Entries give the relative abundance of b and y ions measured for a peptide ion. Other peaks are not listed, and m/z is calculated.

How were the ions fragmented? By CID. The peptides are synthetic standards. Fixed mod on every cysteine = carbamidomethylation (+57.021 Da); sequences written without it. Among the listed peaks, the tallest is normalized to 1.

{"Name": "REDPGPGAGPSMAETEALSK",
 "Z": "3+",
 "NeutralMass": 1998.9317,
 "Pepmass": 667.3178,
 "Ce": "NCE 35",
 "peaks": {"582.284": [1.00, "y11++"], "883.904": [0.71, "b18++"], "610.795": [0.61, "y12++"], "612.277": [0.59, "b13++"], "848.436": [0.56, "y8+"], "837.385": [0.52, "b9+"], "419.196": [0.47, "b9++"], "390.685": [0.36, "b8++"], "576.759": [0.35, "b12++"], "780.363": [0.35, "b8+"], "777.399": [0.33, "y7+"], "800.388": [0.31, "y17++"], "791.844": [0.29, "b16++"], "401.178": [0.28, "b3+"], "827.362": [0.24, "b17++"], "1163.561": [0.24, "y11+"], "927.420": [0.23, "b19++"], "648.356": [0.21, "y6+"], "727.322": [0.21, "b15++"], "511.239": [0.20, "b11++"], "418.266": [0.16, "y4+"], "555.252": [0.16, "b5+"], "646.314": [0.16, "y13++"], "709.326": [0.15, "b7+"], "979.477": [0.15, "y9+"], "1220.583": [0.15, "y12+"], "723.351": [0.14, "y15++"], "547.309": [0.13, "y5+"], "234.145": [0.10, "y2+"], "347.229": [0.07, "y3+"], "355.167": [0.07, "b7++"], "676.799": [0.07, "b14++"], "467.723": [0.05, "b10++"], "1066.509": [0.05, "y10+"], "490.242": [0.04, "y9++"], "1021.470": [0.04, "b11+"], "326.656": [0.03, "b6++"], "652.305": [0.03, "b6+"], "857.901": [0.03, "y18++"], "286.151": [0.02, "b2+"], "751.861": [0.02, "y16++"], "1291.620": [0.02, "y13+"], "424.722": [0.01, "y8++"], "1152.510": [0.01, "b12+"], "1223.547": [0.01, "b13+"]}}

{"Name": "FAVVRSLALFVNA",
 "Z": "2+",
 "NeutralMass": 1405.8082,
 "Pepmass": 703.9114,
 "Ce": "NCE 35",
 "peaks": {"957.588": [1.00, "b9+"], "1104.656": [0.50, "b10+"], "660.383": [0.37, "b6+"], "1203.725": [0.36, "b11+"], "602.366": [0.34, "b11++"], "450.235": [0.33, "y4+"], "552.832": [0.29, "b10++"], "844.504": [0.27, "b8+"], "659.388": [0.25, "b12++"], "773.467": [0.18, "b7+"], "303.166": [0.14, "y3+"], "563.319": [0.13, "y5+"], "634.356": [0.11, "y6+"], "573.351": [0.07, "b5+"], "204.098": [0.06, "y2+"], "545.324": [0.06, "y10++"], "1089.641": [0.04, "y10+"], "594.859": [0.03, "y11++"], "834.472": [0.03, "y8+"], "990.573": [0.03, "y9+"], "219.113": [0.02, "b2+"], "318.181": [0.02, "b3+"], "417.250": [0.02, "b4+"], "630.377": [0.02, "y12++"], "479.298": [0.01, "b9++"], "747.440": [0.01, "y7+"]}}

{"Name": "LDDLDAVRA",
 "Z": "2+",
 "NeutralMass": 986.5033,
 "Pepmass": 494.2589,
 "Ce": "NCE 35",
 "peaks": {"531.289": [1.00, "y5+"], "759.400": [0.73, "y7+"], "449.735": [0.38, "b8++"], "416.262": [0.37, "y4+"], "457.229": [0.35, "b4+"], "344.145": [0.34, "b3+"], "229.118": [0.26, "b2+"], "345.224": [0.26, "y3+"], "246.156": [0.24, "y2+"], "644.373": [0.24, "y6+"], "572.256": [0.17, "b5+"], "874.427": [0.17, "y8+"], "742.362": [0.16, "b7+"], "437.717": [0.08, "y8++"], "643.293": [0.08, "b6+"], "380.203": [0.02, "y7++"]}}

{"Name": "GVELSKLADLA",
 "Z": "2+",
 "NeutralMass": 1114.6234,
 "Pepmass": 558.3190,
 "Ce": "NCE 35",
 "peaks": {"513.795": [1.00, "b10++"], "798.472": [0.51, "b8+"], "913.499": [0.31, "b9+"], "529.808": [0.27, "y10++"], "717.414": [0.24, "y7+"], "318.166": [0.15, "y3+"], "480.274": [0.15, "y9++"], "486.256": [0.15, "b5+"], "830.498": [0.14, "y8+"], "457.253": [0.13, "b9++"], "502.287": [0.12, "y5+"], "630.382": [0.11, "y6+"], "399.224": [0.09, "b4+"], "727.435": [0.08, "b7+"], "959.541": [0.08, "y9+"], "286.140": [0.07, "b3+"], "203.139": [0.06, "y2+"], "614.351": [0.05, "b6+"], "389.203": [0.04, "y4+"], "399.740": [0.03, "b8++"], "415.753": [0.02, "y8++"], "1026.583": [0.02, "b10+"]}}

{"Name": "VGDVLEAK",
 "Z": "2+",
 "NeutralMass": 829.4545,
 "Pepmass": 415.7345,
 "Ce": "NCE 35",
 "peaks": {"731.393": [1.00, "y7+"], "674.372": [0.90, "y6+"], "460.277": [0.65, "y4+"], "559.345": [0.31, "y5+"], "272.124": [0.27, "b3+"], "157.097": [0.26, "b2+"], "218.150": [0.25, "y2+"], "371.193": [0.22, "b4+"], "347.193": [0.18, "y3+"], "613.319": [0.15, "b6+"], "484.277": [0.12, "b5+"], "684.356": [0.05, "b7+"], "147.113": [0.04, "y1+"], "337.690": [0.01, "y6++"]}}

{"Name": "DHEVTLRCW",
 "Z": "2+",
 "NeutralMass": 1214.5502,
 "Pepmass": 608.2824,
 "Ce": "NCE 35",
 "peaks": {"735.361": [1.00, "y5+"], "834.429": [0.95, "y6+"], "963.472": [0.88, "y7+"], "550.769": [0.76, "y8++"], "382.136": [0.60, "b3+"], "253.093": [0.57, "b2+"], "521.229": [0.35, "y3+"], "634.313": [0.35, "y4+"], "506.237": [0.30, "b8++"], "481.204": [0.28, "b4+"], "582.252": [0.24, "b5+"], "365.128": [0.21, "y2+"], "851.437": [0.21, "b7+"], "695.336": [0.10, "b6+"], "482.239": [0.07, "y7++"], "1011.468": [0.07, "b8+"], "205.097": [0.06, "y1+"], "348.172": [0.05, "b6++"], "368.184": [0.03, "y5++"], "426.222": [0.03, "b7++"], "417.718": [0.01, "y6++"]}}

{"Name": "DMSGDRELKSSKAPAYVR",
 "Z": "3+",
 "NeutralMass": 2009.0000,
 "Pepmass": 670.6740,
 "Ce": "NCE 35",
 "peaks": {"605.341": [1.00, "y5+"], "891.505": [0.45, "y8+"], "703.341": [0.41, "b13++"], "610.362": [0.37, "y11++"], "676.378": [0.37, "y6+"], "882.474": [0.28, "y16++"], "791.299": [0.23, "b7+"], "1032.478": [0.23, "b9+"], "904.383": [0.22, "b8+"], "804.473": [0.17, "y7+"], "918.451": [0.17, "b17++"], "752.933": [0.16, "y13++"], "978.537": [0.14, "y9+"], "489.772": [0.12, "y9++"], "560.259": [0.12, "b10++"], "662.256": [0.12, "b6+"], "603.775": [0.09, "b11++"], "787.386": [0.06, "b15++"], "868.917": [0.06, "b16++"], "219.129": [0.05, "y3++"], "303.174": [0.05, "y5++"], "402.740": [0.05, "y7++"], "437.251": [0.05, "y3+"], "506.155": [0.05, "b5+"], "516.743": [0.05, "b9++"], "751.867": [0.05, "b14++"], "838.958": [0.05, "y15++"], "247.075": [0.03, "b2+"], "508.288": [0.03, "y4+"], "553.819": [0.03, "y10++"], "674.883": [0.03, "y12++"], "810.447": [0.03, "y14++"], "1119.510": [0.03, "b10+"], "1206.542": [0.03, "b11+"], "334.107": [0.02, "b3+"], "446.256": [0.02, "y8++"]}}

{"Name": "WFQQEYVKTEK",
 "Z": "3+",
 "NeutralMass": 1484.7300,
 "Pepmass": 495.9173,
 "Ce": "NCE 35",
 "peaks": {"576.798": [1.00, "y9++"], "650.333": [0.61, "y10++"], "670.320": [0.37, "b10++"], "384.219": [0.23, "y6++"], "512.769": [0.21, "y8++"], "334.155": [0.14, "b2+"], "377.203": [0.10, "y3+"], "448.740": [0.08, "y7++"], "505.298": [0.08, "y4+"], "604.366": [0.07, "y5+"], "253.153": [0.05, "y4++"], "302.687": [0.04, "y5++"], "462.214": [0.04, "b3+"], "605.798": [0.04, "b9++"], "767.430": [0.04, "y6+"], "147.113": [0.03, "y1+"], "719.315": [0.03, "b5+"], "276.155": [0.02, "y2+"], "555.274": [0.02, "b8++"], "1024.531": [0.02, "y8+"], "590.272": [0.01, "b4+"], "896.472": [0.01, "y7+"], "981.446": [0.01, "b7+"]}}

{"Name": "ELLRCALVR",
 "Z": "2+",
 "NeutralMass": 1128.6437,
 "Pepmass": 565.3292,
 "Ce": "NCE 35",
 "peaks": {"500.808": [1.00, "y8++"], "955.539": [0.54, "b8+"], "618.339": [0.45, "y5+"], "856.471": [0.32, "b7+"], "175.119": [0.20, "y1+"], "458.309": [0.14, "y4+"], "387.271": [0.12, "y3+"], "743.387": [0.11, "b6+"], "512.319": [0.09, "b4+"], "274.187": [0.07, "y2+"], "444.266": [0.07, "y7++"], "256.663": [0.05, "b4++"], "243.134": [0.04, "b2+"], "672.350": [0.04, "b5+"], "372.197": [0.02, "b6++"], "478.273": [0.02, "b8++"]}}